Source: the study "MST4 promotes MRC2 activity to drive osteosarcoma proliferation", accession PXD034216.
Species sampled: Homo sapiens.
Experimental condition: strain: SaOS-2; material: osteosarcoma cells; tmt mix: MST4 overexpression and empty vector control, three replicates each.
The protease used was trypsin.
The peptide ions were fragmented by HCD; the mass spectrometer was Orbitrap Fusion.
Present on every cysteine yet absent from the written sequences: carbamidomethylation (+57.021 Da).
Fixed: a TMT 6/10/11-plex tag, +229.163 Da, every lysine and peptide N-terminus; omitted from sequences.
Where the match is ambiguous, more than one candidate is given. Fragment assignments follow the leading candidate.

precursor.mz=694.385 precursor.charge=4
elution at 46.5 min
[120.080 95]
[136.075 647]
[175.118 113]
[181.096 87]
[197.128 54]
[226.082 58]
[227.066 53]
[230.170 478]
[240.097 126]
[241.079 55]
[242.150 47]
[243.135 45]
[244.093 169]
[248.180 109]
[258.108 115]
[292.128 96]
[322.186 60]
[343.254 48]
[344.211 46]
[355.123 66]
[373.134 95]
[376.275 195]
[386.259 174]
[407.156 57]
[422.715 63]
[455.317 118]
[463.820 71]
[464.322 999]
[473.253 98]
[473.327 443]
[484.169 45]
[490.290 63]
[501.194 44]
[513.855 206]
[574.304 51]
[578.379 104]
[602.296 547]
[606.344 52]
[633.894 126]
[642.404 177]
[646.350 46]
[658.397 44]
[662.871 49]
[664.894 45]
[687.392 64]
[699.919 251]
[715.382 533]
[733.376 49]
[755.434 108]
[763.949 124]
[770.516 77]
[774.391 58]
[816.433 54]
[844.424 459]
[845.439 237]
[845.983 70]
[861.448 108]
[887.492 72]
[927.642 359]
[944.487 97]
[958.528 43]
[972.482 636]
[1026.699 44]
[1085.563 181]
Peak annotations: 376.275: y1, 473.327: y2, 927.642: y4, 464.322: y4++, 1026.699: y5, 513.855: y5++, 578.379: y6++, 642.404: y7++, 699.919: y8++, 763.949: y9++, 687.392: y13+++, 344.211: b1, 473.253: b2, 602.296: b3, 715.382: b4, 844.424: b5, 972.482: b6, 1085.563: b7, 455.317: y2-H2O, 633.894: y7-NH3++, 755.434: y9-NH3++, 574.304: a3, 816.433: a5, 944.487: a6, 197.128: internal VP, 240.097: internal EQ-H2O, 242.150: internal QL, 243.135: internal EL, 244.093: internal QD, 258.108: internal EQ, 292.128: internal YQ, 355.123: internal DQE-H2O, 373.134: internal DQE, 407.156: internal YQD, 501.194: internal QDQE, 136.075: immonium Y, 230.170: cleaved tag
ID: NEELEQLYQDQEVPKPK
How sure: confident
Calculated monoisotopic mass: 2773.5107 Da
Bonds covered: 15 of 16
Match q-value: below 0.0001
Source protein: Pyridoxine-5'-phosphate oxidase (PNPO, Q9NVS9)
Residues: 188-204
Neutral mass: 2773.511 Da